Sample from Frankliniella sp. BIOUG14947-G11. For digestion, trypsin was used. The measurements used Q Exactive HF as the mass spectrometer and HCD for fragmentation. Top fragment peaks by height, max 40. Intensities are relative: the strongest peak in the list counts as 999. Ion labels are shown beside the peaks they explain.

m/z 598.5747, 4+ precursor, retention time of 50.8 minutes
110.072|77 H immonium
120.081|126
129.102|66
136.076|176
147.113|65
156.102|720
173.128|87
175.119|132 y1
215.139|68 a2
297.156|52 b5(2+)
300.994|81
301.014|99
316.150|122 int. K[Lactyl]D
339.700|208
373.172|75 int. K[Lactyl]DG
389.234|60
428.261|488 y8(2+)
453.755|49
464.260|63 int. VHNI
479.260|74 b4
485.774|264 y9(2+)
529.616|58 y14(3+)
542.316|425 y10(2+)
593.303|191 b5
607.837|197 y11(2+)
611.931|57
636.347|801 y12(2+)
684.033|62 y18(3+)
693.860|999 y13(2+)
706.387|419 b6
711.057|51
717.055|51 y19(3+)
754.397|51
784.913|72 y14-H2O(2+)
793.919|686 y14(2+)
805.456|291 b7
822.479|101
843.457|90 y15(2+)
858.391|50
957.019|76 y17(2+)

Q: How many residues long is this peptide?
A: Peptide length = 21 residues.

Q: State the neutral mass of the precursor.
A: Neutral mass: 2390.270 Da; formula: (m/z − 1.00728) × 4.

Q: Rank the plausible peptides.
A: IEVHNIVK[Lactyl]DGMLDGGVRPLTR
How sure: 90%

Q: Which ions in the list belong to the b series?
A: b4, b5, b6 and b7.

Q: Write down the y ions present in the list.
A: y1, y8, y9, y10, y11, y12, y13, y14, y15, y17, y18 and y19.

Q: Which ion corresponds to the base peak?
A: m/z 693.860 represents y13(2+), namely the last 13 residues (DGMLDGGVRPLTR), charge 2+.

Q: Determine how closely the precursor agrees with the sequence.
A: With a calculated m/z of 598.5758, the error comes to -1.8 ppm.